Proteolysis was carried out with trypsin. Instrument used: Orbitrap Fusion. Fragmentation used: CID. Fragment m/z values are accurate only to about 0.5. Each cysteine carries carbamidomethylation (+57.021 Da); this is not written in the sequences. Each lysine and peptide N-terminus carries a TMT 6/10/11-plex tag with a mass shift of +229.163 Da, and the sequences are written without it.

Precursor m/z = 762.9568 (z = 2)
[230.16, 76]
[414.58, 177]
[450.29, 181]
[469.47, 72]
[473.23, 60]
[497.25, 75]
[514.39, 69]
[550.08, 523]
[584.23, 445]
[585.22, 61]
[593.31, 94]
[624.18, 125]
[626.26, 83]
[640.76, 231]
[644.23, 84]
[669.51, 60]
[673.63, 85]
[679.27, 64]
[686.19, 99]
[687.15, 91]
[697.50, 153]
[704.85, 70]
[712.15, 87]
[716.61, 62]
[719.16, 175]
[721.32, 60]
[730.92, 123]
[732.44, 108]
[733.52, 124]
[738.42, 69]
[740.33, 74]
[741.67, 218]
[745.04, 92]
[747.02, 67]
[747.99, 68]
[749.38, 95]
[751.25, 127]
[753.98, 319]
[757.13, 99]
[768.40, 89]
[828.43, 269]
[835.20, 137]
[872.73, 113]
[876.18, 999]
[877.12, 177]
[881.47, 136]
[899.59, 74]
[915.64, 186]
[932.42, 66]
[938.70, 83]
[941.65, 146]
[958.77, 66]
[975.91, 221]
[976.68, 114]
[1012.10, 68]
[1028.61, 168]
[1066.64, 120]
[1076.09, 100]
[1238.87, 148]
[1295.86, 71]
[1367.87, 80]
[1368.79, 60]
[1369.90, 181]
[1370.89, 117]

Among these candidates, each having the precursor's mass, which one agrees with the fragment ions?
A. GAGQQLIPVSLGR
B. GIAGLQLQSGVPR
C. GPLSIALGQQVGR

Answer: C

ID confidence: 0.99
Assignments: [(469.47, "a3"), (497.25, "b3"), (584.23, "b4"), (585.22, "b4 iso1"), (644.23, "y6"), (669.51, "a5"), (679.27, "b5-H2O"), (697.50, "b5"), (740.33, "y7-NH3"), (753.98, "prec-H2O++"), (768.40, "b6"), (828.43, "y8"), (881.47, "b7"), (938.70, "b8"), (941.65, "y9"), (1028.61, "y10"), (1066.64, "b9"), (1238.87, "y12")]